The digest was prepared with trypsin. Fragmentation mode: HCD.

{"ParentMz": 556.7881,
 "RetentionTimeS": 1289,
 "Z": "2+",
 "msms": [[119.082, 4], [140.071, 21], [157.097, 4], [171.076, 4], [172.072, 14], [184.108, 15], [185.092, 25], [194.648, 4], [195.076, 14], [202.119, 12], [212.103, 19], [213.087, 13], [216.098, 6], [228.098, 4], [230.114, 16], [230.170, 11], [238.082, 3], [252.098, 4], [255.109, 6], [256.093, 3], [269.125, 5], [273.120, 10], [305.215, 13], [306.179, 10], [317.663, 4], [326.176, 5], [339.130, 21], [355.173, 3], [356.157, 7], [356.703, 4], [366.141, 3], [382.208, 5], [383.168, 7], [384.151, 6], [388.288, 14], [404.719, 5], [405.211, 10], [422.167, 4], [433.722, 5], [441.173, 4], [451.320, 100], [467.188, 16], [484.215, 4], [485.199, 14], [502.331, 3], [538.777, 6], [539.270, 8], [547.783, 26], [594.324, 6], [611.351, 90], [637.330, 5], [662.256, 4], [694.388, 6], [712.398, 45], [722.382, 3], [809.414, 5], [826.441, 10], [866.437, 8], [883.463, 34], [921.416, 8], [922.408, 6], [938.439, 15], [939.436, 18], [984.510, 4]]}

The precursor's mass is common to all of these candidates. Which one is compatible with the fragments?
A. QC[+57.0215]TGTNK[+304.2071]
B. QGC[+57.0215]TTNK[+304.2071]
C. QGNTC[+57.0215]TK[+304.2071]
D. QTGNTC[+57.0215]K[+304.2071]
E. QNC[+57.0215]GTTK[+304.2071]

D, sequence QTGNTC[+57.0215]K[+304.2071]. How many b and y ions match? 3 for A, 3 for B, 4 for C, 8 for D and 3 for E.

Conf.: secure
Assignments: 172.072 is int. GN, 202.119 is a2, 212.103 is b2-H2O, 213.087 is b2-NH3, 216.098 is int. NT, 230.114 is b2, 255.109 is int. TGN-H2O, 269.125 is b3-H2O, 273.120 is int. TGN, 305.215 is cleaved tag, 383.168 is b4-H2O, 384.151 is b4-NH3, 404.719 is y4-H2O 2+, 405.211 is y4-NH3 2+, 433.722 is y5-NH3 2+, 451.320 is y1, 484.215 is b5-H2O, 485.199 is b5-NH3, 547.783 is p-H2O 2+, 594.324 is y2-NH3, 611.351 is y2, 662.256 is b6, 694.388 is y3-H2O, 712.398 is y3, 809.414 is y4-NH3, 826.441 is y4, 866.437 is y5-NH3, 883.463 is y5, 984.510 is y6